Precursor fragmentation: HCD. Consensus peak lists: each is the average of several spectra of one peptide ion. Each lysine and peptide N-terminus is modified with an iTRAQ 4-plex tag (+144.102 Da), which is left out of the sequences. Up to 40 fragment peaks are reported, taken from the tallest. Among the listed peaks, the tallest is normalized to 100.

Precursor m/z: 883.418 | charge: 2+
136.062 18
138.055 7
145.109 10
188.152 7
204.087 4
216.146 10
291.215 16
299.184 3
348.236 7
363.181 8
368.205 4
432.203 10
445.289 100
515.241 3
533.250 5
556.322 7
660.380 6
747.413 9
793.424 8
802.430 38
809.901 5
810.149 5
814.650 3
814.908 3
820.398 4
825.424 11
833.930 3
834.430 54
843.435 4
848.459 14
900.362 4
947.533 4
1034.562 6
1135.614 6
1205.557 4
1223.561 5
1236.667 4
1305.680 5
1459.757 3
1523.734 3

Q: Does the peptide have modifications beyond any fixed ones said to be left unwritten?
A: Yes: oxidation on M2 and phosphorylation on S3.

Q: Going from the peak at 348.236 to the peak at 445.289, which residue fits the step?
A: gap=97.053; residue=proline (P); residue mass=97.053

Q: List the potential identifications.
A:
#1 AM(+15.99)S(+79.97)TTSVTSSQPGK (0.95)

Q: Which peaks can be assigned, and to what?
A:
- 445.289: y3
- 834.430: parent-H3PO4^2
- 291.215: y1
- 848.459: y7
- 216.146: b1
- 145.109: cleaved tag
- 432.203: b3-H3PO4
- 747.413: y6
- 363.181: b2
- 188.152: a1
- 556.322: y4-NH3
- 348.236: y2
- 1034.562: y9
- 660.380: y5
- 1135.614: y10
- 1305.680: y12-H3PO4
- 533.250: b4-H3PO4
- 1223.561: b11-H3PO4
- 820.398: b7-H3PO4
- 947.533: y8
- 1236.667: y11
- 900.362: b7-H2O
- 299.184: b2-CH4SO